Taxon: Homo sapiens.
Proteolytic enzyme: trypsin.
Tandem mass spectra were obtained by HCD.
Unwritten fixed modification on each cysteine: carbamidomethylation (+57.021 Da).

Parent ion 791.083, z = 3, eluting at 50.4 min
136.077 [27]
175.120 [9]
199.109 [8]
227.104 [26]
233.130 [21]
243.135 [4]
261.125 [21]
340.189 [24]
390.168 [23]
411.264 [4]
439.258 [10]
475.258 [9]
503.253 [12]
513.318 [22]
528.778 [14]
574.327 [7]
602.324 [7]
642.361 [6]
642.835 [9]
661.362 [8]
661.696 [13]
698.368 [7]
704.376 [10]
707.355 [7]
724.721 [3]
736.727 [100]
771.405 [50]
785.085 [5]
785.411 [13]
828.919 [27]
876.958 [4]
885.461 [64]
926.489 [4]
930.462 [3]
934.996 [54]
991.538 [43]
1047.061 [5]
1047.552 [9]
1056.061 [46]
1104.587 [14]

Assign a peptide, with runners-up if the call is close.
{"YPELVLDKELDREEEPQLR": "99%"}

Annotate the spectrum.
y(1) 175.120
y(4) 513.318
y(5) 642.361
y(6) 771.405
y(8)(2+) 528.778
y(10)(2+) 642.835
y(11)(2+) 707.355
y(13)(2+) 828.919
y(14)(2+) 885.461
y(15)(2+) 934.996
y(16)(2+) 991.538
y(16)(3+) 661.362
y(17)(2+) 1056.061
y(17)(3+) 704.376
y(18)(2+) 1104.587
y(18)(3+) 736.727
b(2) 261.125
b(3) 390.168
b(4) 503.253
b(5) 602.324
y(15)-NH3(2+) 926.489
y(17)-H2O(2+) 1047.061
y(17)-NH3(2+) 1047.552
a(2) 233.130
a(4) 475.258
a(5) 574.327
p-H2O(3+) 785.085
p-NH3(3+) 785.411
PE-CO internal 199.109
PE internal 227.104
EL internal 243.135
PEL internal 340.189
PELV internal 439.258
imm Y 136.077
y(16)(3+) 13C 661.696